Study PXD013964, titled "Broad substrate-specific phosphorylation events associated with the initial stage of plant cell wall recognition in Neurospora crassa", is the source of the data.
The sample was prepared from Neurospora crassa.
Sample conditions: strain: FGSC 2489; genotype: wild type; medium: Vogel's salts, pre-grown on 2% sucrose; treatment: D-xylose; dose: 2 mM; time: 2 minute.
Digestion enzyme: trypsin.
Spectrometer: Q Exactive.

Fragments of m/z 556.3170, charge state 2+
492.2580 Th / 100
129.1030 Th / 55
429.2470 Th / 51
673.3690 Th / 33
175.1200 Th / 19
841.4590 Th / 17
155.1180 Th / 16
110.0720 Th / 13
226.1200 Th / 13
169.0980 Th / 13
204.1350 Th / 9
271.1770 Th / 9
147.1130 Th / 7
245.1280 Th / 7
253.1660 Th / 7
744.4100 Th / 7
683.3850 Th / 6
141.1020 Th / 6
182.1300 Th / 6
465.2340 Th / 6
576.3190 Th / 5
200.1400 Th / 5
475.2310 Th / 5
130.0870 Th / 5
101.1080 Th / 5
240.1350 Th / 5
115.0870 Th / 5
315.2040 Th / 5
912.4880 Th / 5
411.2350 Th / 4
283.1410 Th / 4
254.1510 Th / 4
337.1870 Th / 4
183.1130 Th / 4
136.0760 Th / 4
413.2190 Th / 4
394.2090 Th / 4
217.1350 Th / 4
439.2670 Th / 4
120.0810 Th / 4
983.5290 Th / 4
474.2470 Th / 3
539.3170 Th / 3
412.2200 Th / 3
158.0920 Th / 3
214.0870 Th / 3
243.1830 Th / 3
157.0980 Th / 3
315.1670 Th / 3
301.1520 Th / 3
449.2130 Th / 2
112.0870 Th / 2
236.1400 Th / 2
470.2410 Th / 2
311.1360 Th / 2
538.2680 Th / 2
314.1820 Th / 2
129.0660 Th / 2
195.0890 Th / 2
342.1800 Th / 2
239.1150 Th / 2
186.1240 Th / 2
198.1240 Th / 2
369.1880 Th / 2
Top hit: KAASTAPPGRR (confidence 98%)
Intensity explained: 17% | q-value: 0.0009 | Protein: Uncharacterized protein (NCU16948, V5IL85) | Taxon: Neurospora crassa
Fragment assignments:
175.1200  y1+
841.4590  y8+
271.1770  b3+
253.1660  b3-H2O+
182.1300  b2-H2O+
200.1400  b2+
101.1080  a1+
912.4880  y9+
254.1510  b3-NH3+
183.1130  b2-NH3+
983.5290  y10+
158.0920  y1-NH3+
243.1830  a3+
112.0870  imm R-NH3
314.1820  b7++